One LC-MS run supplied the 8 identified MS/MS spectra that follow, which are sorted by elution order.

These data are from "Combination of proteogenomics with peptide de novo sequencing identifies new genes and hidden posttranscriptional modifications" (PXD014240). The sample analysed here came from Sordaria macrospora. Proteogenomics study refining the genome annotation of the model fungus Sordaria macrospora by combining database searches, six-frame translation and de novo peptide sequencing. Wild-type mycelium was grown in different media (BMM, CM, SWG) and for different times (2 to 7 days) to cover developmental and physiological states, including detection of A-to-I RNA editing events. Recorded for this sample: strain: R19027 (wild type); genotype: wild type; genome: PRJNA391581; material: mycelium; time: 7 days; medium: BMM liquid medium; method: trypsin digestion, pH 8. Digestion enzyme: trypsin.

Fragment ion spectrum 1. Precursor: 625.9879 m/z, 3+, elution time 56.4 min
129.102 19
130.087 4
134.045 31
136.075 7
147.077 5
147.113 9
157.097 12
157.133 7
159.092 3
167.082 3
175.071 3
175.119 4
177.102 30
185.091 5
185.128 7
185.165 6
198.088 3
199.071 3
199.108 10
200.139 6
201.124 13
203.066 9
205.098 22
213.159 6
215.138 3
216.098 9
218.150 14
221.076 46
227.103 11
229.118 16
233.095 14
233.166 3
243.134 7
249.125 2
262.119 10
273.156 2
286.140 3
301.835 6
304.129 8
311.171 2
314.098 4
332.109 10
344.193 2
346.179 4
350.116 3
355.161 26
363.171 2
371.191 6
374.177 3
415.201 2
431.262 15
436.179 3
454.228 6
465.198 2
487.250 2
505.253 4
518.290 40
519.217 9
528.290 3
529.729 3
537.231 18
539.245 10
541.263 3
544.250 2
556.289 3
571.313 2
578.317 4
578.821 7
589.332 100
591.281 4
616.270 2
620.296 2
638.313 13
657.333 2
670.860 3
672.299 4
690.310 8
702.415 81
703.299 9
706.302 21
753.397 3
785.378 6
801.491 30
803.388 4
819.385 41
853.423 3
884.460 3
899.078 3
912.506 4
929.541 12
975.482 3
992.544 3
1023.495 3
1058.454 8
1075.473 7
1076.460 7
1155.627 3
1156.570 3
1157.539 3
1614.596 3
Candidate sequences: {"SSFNTPSPEQVIASGGVAK": "99%"}
PTMs: none
Monoisotopic mass: 1874.9374 Da
Organism: Sordaria macrospora
What each peak is:
y1-H2O: 129.102
y1-NH3: 130.087
a2: 147.077
y1: 147.113
internal GV: 157.097
internal IA-CO: 157.133
internal PS-H2O: 167.082
b2: 175.071
internal PS: 185.091
internal IA: 185.128
internal VI-CO: 185.165
internal NT-H2O: 198.088
internal TP: 199.108
y2-H2O: 200.139
y2-NH3: 201.124
internal VI: 213.159
internal NT: 216.098
y2: 218.150
internal PE: 227.103
internal FN: 262.119
internal TPS: 286.140
b3-H2O: 304.129
internal PEQ: 355.161
y5: 431.262
b4: 436.179
internal PEQV: 454.228
y6: 518.290
b5-H2O: 519.217
b5: 537.231
internal PSPEQ: 539.245
y7-H2O: 571.313
y12++: 578.317
y7: 589.332
b6-H2O: 616.270
internal PSPEQV: 638.313
y8: 702.415
b7-H2O: 703.299
y9: 801.491
y10-NH3: 912.506
y10: 929.541
b10-NH3: 1058.454
b10: 1075.473
y12: 1155.627

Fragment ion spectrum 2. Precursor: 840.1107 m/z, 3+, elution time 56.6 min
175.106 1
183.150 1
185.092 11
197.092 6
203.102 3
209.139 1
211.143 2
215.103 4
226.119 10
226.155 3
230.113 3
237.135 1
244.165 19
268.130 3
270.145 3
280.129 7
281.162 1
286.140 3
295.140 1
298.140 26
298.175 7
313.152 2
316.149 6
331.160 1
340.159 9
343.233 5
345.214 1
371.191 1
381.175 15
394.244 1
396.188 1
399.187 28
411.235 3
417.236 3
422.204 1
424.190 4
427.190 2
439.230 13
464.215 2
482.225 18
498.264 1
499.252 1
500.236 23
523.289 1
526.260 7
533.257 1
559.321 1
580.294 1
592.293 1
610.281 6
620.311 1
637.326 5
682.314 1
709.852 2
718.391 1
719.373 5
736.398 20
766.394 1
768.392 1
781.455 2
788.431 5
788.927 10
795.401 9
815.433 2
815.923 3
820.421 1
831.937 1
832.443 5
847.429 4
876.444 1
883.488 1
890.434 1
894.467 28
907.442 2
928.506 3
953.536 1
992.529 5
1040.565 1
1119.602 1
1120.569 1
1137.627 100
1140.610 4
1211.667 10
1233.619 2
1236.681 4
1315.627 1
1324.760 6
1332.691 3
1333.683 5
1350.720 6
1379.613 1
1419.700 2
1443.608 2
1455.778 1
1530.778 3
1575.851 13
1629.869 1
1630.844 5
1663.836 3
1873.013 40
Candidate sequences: {"(ac)-ATTTTQPLSPQNVPSATTSHIVPK": "99%"}
PTMs: acetylation on the N-terminus
Monoisotopic mass: 2517.3075 Da
Organism: Sordaria macrospora
What each peak is:
internal TT-CO: 175.106
internal PL-CO: 183.150
internal SP: 185.092
b2-H2O: 197.092
internal TT: 203.102
internal PL: 211.143
b2: 215.103
internal QP: 226.119
y2-H2O: 226.155
internal TQ: 230.113
y2: 244.165
internal SPQ-H2O: 295.140
b3-H2O: 298.140
internal PLS: 298.175
internal SPQ: 313.152
b3: 316.149
internal TTQ: 331.160
internal PQN: 340.159
y3: 343.233
b4-H2O: 399.187
internal SPQN: 427.190
internal PQNV: 439.230
b5-H2O: 500.236
internal PLSPQ: 523.289
internal PLSPQN: 637.326
y7: 781.455
y15++: 788.431
y16++: 831.937
y18-NH3++: 928.506
y9: 953.536
y19-NH3++: 992.529
y10: 1040.565
y11-H2O: 1119.602
y11: 1137.627
y12: 1236.681
y13: 1350.720
y15: 1575.851
y18: 1873.013

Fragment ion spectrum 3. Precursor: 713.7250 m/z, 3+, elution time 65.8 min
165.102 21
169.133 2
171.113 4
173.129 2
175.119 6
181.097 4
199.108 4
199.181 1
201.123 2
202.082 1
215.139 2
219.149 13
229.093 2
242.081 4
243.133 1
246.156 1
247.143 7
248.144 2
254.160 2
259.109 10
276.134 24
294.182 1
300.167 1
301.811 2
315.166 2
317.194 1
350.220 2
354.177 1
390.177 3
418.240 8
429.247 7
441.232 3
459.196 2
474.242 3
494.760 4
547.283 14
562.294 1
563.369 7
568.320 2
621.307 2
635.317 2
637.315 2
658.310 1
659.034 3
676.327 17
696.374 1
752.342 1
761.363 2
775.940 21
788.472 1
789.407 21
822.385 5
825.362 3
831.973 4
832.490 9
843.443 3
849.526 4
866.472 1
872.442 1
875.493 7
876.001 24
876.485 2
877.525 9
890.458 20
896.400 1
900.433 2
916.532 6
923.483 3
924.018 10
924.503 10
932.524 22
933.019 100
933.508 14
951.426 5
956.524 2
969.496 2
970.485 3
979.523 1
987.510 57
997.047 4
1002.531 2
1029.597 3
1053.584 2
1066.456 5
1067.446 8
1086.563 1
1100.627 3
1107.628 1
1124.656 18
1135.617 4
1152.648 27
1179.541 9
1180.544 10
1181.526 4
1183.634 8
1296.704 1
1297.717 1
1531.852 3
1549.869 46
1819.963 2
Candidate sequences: {"FQNSLPRLPVPTLEETAAR": "99%"}
PTMs: none
Monoisotopic mass: 2138.1484 Da
Organism: Sordaria macrospora
What each peak is:
internal PT-CO: 171.113
internal SL-CO: 173.129
y1: 175.119
internal PT-H2O: 181.097
internal PT: 199.108
internal SL: 201.123
internal NS: 202.082
internal TL: 215.139
internal LE: 243.133
y2: 246.156
a2: 248.144
internal PR: 254.160
b2-NH3: 259.109
b2: 276.134
internal PVP: 294.182
y3-NH3: 300.167
internal NSL: 315.166
y3: 317.194
b3: 390.177
y4: 418.240
internal PTLE: 441.232
b4-H2O: 459.196
y5: 547.283
internal PRLPV: 563.369
b10-NH3++: 568.320
y6-H2O: 658.310
y6: 676.327
y7: 789.407
y15++: 831.973
b7: 843.443
y8-H2O: 872.442
y16++: 875.493
y8: 890.458
y17-NH3++: 924.018
y17++: 932.524
b8: 956.524
y9-H2O: 969.496
y9-NH3: 970.485
y9: 987.510
b9: 1053.584
y10: 1086.563
a10: 1124.656
b10-NH3: 1135.617
b10: 1152.648
y11: 1183.634
y12: 1296.704
y12 13C: 1297.717
y14-H2O: 1531.852
y14: 1549.869

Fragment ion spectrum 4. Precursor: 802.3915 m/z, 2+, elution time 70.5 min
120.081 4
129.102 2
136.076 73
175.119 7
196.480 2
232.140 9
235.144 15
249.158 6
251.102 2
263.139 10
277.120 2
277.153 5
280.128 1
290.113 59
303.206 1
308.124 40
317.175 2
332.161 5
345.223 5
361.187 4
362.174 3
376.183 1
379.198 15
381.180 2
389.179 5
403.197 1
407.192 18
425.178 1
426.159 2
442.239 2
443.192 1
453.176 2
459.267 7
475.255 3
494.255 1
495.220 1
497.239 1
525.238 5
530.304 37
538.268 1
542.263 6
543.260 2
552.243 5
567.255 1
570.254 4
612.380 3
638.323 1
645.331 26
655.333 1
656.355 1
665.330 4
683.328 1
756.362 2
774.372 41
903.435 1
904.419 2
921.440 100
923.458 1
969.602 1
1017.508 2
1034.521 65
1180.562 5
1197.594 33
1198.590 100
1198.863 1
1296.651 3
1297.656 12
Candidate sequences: {"GSYVYLFEDANLGR": "99%"}
PTMs: none
Monoisotopic mass: 1602.7678 Da
Organism: Sordaria macrospora
What each peak is:
Imm-F: 120.081
Imm-Y: 136.076
y1: 175.119
y2: 232.140
internal YV-CO: 235.144
internal YL-CO: 249.158
internal SY: 251.102
internal YV: 263.139
internal FE: 277.120
internal YL: 277.153
a3: 280.128
b3-H2O: 290.113
b3: 308.124
y3: 345.223
a4: 379.198
b4-H2O: 389.179
b4: 407.192
y4-NH3: 442.239
y4: 459.267
y5: 530.304
a5: 542.263
b5-H2O: 552.243
b5: 570.254
y6: 645.331
b6-H2O: 665.330
y7-H2O: 756.362
y7: 774.372
y8-H2O: 903.435
y8-NH3: 904.419
y8: 921.440
y9: 1034.521
y10-NH3: 1180.562
y10: 1197.594
y11: 1296.651

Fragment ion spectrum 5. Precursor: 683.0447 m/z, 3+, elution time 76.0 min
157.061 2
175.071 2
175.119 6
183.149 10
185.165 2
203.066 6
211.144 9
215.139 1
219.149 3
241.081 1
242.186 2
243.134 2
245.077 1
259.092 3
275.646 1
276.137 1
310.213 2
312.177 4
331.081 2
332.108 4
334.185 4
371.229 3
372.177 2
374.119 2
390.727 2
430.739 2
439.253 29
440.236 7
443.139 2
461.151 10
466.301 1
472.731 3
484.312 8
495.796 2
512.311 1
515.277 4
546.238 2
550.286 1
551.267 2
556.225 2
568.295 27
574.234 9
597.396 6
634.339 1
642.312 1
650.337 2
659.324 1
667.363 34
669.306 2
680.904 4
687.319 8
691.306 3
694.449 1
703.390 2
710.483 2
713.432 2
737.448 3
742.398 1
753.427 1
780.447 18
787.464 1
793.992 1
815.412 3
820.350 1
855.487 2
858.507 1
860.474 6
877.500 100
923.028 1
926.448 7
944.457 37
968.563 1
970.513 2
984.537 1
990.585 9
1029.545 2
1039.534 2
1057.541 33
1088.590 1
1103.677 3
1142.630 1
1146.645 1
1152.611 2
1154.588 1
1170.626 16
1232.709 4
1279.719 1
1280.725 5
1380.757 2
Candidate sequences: {"SDEEILKEILPLVQQHR": "99%"}
PTMs: none
Monoisotopic mass: 2046.1110 Da
Organism: Sordaria macrospora
What each peak is:
a2: 175.071
y1: 175.119
internal LP-CO: 183.149
b2: 203.066
internal LP: 211.144
internal EI-CO: 215.139
internal EE-H2O: 241.081
internal LK: 242.186
internal EI: 243.134
internal DE: 245.077
internal EE: 259.092
y4-NH3++: 276.137
internal PLV: 310.213
y2: 312.177
b3: 332.108
y5++: 334.185
internal LKE: 371.229
internal EEI: 372.177
internal DEE: 374.119
y6++: 390.727
y7-NH3++: 430.739
y7++: 439.253
y3: 440.236
b4-H2O: 443.139
b4: 461.151
b8++: 472.731
internal EILK: 484.312
y8++: 495.796
a5: 546.238
y4-H2O: 550.286
y4-NH3: 551.267
b5-H2O: 556.225
y4: 568.295
b5: 574.234
b11++: 634.339
y5-NH3: 650.337
a6: 659.324
y5: 667.363
b6-H2O: 669.306
y11++: 680.904
b6: 687.319
internal PLVQQH: 703.390
y12++: 737.448
y6: 780.447
y13++: 793.992
b7: 815.412
y14++: 858.507
y7-NH3: 860.474
y7: 877.500
y15++: 923.028
b8-H2O: 926.448
b8: 944.457
y8: 990.585
a9: 1029.545
b9-H2O: 1039.534
b9: 1057.541
y9: 1103.677
a10: 1142.630
b10-H2O: 1152.611
b10: 1170.626
y10: 1232.709
b12: 1380.757

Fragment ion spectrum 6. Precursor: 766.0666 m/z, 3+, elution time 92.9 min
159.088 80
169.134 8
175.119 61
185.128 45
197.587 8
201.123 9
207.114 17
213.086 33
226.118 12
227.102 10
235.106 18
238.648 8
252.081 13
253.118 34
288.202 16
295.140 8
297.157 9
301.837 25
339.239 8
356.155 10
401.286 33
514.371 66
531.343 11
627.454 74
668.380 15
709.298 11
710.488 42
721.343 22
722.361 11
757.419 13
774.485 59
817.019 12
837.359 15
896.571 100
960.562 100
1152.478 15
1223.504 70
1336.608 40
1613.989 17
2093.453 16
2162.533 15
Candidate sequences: {"LASDPSHQDSGGALWM(ox)LLLLR": "90%"}
PTMs: oxidation on M16
Monoisotopic mass: 2295.1682 Da
Organism: Sordaria macrospora
What each peak is:
y1: 175.119
b2: 185.128
internal DP: 213.086
y2: 288.202
y3: 401.286
y4: 514.371
y5: 627.454
y6-CH4SO: 710.488
y6: 774.485
y7-CH4SO: 896.571
y7: 960.562
b12: 1152.478
b14: 1336.608

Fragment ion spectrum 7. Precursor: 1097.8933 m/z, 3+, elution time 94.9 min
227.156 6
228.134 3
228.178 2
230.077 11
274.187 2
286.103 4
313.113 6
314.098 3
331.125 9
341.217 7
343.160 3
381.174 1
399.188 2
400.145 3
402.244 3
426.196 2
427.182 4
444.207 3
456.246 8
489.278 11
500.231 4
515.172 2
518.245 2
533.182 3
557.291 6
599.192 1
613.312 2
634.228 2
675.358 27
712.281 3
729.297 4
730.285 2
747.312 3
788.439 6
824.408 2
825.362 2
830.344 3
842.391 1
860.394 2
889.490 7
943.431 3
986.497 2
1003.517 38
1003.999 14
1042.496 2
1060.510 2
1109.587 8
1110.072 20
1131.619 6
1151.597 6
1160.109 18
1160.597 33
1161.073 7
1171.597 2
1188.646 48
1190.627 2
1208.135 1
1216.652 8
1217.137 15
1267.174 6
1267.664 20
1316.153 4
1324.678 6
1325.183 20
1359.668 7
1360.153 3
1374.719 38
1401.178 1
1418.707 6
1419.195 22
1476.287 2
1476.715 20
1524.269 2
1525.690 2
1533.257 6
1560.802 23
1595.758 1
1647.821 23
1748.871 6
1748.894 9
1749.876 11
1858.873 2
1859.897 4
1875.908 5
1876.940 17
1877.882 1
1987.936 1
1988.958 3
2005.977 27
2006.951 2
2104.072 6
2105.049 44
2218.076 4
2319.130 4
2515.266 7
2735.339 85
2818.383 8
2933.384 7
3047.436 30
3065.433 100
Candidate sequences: {"LINDTSDTLTLVEQTSWWGKNTIWSQVR": "99%"}
PTMs: none
Monoisotopic mass: 3290.6572 Da
Organism: Sordaria macrospora
What each peak is:
internal IN: 228.134
internal ND: 230.077
y2: 274.187
internal NDT-H2O: 313.113
internal NDT: 331.125
b3: 341.217
internal IND: 343.160
y3: 402.244
internal INDT: 444.207
b4: 456.246
y4: 489.278
b5: 557.291
y5: 675.358
y6: 788.439
y13++: 824.408
b8-H2O: 842.391
b8: 860.394
y7: 889.490
y8-NH3: 986.497
y8: 1003.517
y18++: 1109.587
y9: 1131.619
y19-NH3++: 1151.597
y19++: 1160.109
y10: 1188.646
y20-NH3++: 1208.135
y20++: 1216.652
y21++: 1267.174
y22-NH3++: 1316.153
y22++: 1324.678
y23-NH3++: 1359.668
y11: 1374.719
y24++: 1418.707
y26-H2O++: 1524.269
y26++: 1533.257
y12: 1560.802
y13: 1647.821
y14: 1748.894
y15-NH3: 1859.897
y15: 1876.940
y16-NH3: 1988.958
y16: 2005.977
y17: 2105.049
y21-H2O: 2515.266
y23: 2735.339
y24-H2O: 2818.383
y25-H2O: 2933.384
y26-H2O: 3047.436

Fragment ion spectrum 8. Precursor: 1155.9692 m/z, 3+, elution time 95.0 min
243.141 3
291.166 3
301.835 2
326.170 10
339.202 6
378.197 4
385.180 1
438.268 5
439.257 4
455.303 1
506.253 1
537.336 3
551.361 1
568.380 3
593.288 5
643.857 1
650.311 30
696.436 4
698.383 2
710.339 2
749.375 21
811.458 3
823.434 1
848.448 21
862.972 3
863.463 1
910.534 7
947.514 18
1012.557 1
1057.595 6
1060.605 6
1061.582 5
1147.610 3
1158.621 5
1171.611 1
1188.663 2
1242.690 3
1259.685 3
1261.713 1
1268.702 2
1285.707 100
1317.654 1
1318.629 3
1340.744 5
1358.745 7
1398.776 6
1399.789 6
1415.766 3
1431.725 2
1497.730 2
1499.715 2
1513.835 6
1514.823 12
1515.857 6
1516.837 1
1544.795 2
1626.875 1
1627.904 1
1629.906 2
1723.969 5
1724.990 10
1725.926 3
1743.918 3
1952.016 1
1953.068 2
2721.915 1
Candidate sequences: {"LVNKLQDVFTTVGVNNPIDLPQIVVVGSQSSGK": "99%"}
PTMs: none
Monoisotopic mass: 3464.8879 Da
Organism: Sordaria macrospora
What each peak is:
y3: 291.166
internal PID: 326.170
internal LPQ: 339.202
y4: 378.197
internal GVNN: 385.180
b4-NH3: 438.268
internal PIDL: 439.257
b4: 455.303
y5: 506.253
internal PQIVV: 537.336
b5-NH3: 551.361
b5: 568.380
y6: 593.288
y7: 650.311
b6: 696.436
y8: 749.375
b7: 811.458
y9: 848.448
b16-H2O++: 862.972
b16-NH3++: 863.463
b8: 910.534
y10: 947.514
b9: 1057.595
y11: 1060.605
y12-NH3: 1171.611
y12: 1188.663
b11-NH3: 1242.690
b11: 1259.685
y13-NH3: 1268.702
y13: 1285.707
b12-H2O: 1340.744
b12: 1358.745
y14: 1398.776
b26-H2O++: 1399.789
b13: 1415.766
y15: 1513.835
y16: 1626.875
y17: 1723.969
b16-NH3: 1725.926
y19: 1952.016
b18: 1953.068